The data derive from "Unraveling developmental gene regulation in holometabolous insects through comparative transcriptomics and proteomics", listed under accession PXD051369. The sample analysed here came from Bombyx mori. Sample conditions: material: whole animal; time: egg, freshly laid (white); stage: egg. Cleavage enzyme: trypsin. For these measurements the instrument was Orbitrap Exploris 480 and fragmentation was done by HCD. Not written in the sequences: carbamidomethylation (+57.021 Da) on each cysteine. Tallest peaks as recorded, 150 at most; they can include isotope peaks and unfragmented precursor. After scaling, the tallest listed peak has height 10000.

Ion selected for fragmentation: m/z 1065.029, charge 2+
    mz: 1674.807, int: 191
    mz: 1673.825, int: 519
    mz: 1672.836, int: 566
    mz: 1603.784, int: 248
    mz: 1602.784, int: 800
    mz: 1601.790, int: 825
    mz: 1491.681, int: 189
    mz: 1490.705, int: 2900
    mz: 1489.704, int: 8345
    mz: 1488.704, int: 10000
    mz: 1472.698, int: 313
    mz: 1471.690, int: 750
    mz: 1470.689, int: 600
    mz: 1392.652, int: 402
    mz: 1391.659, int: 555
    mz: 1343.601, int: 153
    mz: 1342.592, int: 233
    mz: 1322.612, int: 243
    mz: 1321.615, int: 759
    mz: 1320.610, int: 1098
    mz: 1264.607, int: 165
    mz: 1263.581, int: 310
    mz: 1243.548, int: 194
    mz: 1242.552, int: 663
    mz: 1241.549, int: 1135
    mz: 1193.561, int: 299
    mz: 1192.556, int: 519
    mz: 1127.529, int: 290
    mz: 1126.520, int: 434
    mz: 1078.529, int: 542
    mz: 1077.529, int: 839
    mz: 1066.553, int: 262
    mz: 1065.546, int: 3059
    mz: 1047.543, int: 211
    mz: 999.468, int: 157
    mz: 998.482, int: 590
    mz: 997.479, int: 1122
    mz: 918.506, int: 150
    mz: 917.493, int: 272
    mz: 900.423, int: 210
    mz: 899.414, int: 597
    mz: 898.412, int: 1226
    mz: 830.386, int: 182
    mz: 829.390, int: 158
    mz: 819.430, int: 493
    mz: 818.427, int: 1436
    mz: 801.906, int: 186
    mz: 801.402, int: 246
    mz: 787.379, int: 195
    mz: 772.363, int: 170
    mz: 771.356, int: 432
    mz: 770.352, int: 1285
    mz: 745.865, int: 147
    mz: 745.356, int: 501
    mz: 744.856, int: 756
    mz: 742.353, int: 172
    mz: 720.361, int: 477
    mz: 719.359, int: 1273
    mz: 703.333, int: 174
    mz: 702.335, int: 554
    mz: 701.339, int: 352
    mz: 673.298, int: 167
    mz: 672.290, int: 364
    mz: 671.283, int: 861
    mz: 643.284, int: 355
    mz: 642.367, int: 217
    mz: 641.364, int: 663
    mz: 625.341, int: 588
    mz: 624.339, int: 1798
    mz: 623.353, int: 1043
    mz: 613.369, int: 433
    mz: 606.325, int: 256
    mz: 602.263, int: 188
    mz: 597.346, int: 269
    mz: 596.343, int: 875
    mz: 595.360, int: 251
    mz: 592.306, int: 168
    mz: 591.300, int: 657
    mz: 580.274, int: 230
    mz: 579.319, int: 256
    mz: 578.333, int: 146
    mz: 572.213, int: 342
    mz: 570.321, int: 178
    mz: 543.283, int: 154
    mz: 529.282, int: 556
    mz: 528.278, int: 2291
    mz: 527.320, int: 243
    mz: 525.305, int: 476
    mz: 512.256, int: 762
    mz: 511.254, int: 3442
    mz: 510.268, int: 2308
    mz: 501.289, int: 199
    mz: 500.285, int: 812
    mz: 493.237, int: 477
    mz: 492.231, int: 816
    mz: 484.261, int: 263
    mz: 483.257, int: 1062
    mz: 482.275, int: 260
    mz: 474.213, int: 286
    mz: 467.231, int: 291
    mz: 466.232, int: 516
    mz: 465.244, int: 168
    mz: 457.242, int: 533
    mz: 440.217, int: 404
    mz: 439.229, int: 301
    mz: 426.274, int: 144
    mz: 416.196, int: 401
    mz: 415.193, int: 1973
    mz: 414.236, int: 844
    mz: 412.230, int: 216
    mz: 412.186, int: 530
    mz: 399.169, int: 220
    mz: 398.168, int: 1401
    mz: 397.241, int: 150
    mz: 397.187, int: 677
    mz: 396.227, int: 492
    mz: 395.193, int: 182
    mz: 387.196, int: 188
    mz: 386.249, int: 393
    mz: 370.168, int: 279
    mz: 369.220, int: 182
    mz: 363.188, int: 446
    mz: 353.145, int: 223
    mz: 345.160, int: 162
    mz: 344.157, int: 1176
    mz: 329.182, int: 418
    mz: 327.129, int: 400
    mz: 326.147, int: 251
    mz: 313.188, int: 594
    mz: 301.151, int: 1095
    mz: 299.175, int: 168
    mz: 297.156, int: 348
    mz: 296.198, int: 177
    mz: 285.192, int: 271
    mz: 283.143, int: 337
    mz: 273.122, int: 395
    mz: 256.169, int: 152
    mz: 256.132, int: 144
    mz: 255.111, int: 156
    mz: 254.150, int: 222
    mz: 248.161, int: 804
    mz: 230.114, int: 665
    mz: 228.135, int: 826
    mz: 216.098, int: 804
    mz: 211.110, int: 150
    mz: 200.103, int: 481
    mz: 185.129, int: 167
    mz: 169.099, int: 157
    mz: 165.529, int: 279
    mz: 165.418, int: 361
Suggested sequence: INTGAALPAGADCVVQVEDTK - 99%
Modifications: only the fixed ones; Calculated monoisotopic mass: 2128.0470 Da; Matched intensity: 66%; Precursor neutral mass: 2128.043 Da; Order not shown by the fragments: I1-N2, G4-A5, T20-K21
Marked peaks: internal-PA (169.099), internal-AL (185.129), internal-GAA (200.103), b2-NH3 (211.110), internal-NT (216.098), b2 (228.135), internal-TGA (230.114), y2 (248.161), internal-NTG-H2O (255.111), internal-NTG (273.122), internal-PAGA (297.156), internal-TGAA (301.151), internal-GAAL (313.188), b3 (329.182), internal-NTGA (344.157), internal-NTGA isotope (345.160), y3 (363.188), internal-PAGAD (412.186), internal-VVQV (426.274), b5-H2O (439.229), b5-NH3 (440.217), b5 (457.242), y4 (492.231), y4 isotope (493.237), a6 (500.285), a6 isotope (501.289), b6-H2O (510.268), b6-NH3 (511.254), b6-NH3 isotope (512.256), b6 (528.278), b6 isotope (529.282), internal-PAGADC (572.213), y5 (591.300), y5 isotope (592.306), a7 (613.369), b7-H2O (623.353), b7-NH3 (624.339), b7-NH3 isotope (625.341), b7 (641.364), b7 isotope (642.367), y6-NH3 (702.335), y6-NH3 isotope (703.333), y6 (719.359), y6 isotope (720.361), y14^2 (744.856), y14^2 isotope (745.356), y15^2 (801.402), y15^2 isotope (801.906), y7 (818.427), y7 isotope (819.430), y8 (917.493), y9 (1077.529), y9 isotope (1078.529), y10 (1192.556), y10 isotope (1193.561), y11 (1263.581), y12 (1320.610), y12 isotope (1321.615), y12 2nd isotope (1322.612), y13 (1391.659), y13 isotope (1392.652), y14-H2O (1470.689), y14-H2O isotope (1471.690), y14-H2O 2nd isotope (1472.698), y14 (1488.704), y14 isotope (1489.704), y14 2nd isotope (1490.705), y15 (1601.790), y15 isotope (1602.784), y15 2nd isotope (1603.784), y16 (1672.836)